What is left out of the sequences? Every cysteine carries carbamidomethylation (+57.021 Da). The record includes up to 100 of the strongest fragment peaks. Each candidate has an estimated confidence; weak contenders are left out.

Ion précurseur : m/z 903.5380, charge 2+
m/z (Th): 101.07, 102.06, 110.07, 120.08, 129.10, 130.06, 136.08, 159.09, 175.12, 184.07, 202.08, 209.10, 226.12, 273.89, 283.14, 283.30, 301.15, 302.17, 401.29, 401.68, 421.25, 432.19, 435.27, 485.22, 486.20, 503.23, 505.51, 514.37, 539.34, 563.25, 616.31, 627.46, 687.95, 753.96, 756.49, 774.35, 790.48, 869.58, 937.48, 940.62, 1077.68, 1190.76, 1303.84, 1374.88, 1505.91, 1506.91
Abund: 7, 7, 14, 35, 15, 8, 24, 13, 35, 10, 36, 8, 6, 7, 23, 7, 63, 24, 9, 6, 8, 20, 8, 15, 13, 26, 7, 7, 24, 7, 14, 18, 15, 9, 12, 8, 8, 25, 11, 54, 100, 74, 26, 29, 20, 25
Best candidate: NSVMAILHALELLLIR (confidence 0.99)
Mods: none | Molecular formula: C82H144N22O21S | Calculated mass: 1805.0597 Da | Error: +1.0 ppm | Bond coverage: 13 of 15 | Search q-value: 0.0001 | Observed mass: 1805.061 Da | Residues the ladder does not order: N1-S2
Peaks accounted for: imm(E) (102.06); imm(H) (110.07); y1 (175.12); b2-H2O (184.07); b2 (202.08); internal-HA (209.10); b3-H2O (283.14); b3 (301.15); y3 (401.29); b4 (432.19); internal-AILH (435.27); b5-H2O (485.22); b5-NH3 (486.20); b5 (503.23); y4 (514.37); y9 2+ (539.34); b6 (616.31); y5 (627.46); y12 2+ (687.95); y6 (756.49); y7 (869.58); b9 (937.48); y8 (940.62); y9 (1077.68); y10 (1190.76); y11 (1303.84); y12 (1374.88); y13 (1505.91); y13 13C (1506.91)

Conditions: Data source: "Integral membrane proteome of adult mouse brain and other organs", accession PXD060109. Species sampled: Mus musculus. Sample details: genotype: wild type; material: intestine; extract: integral membrane fraction (carbonate-extracted); time: adult. The proteins underwent trypsin digestion.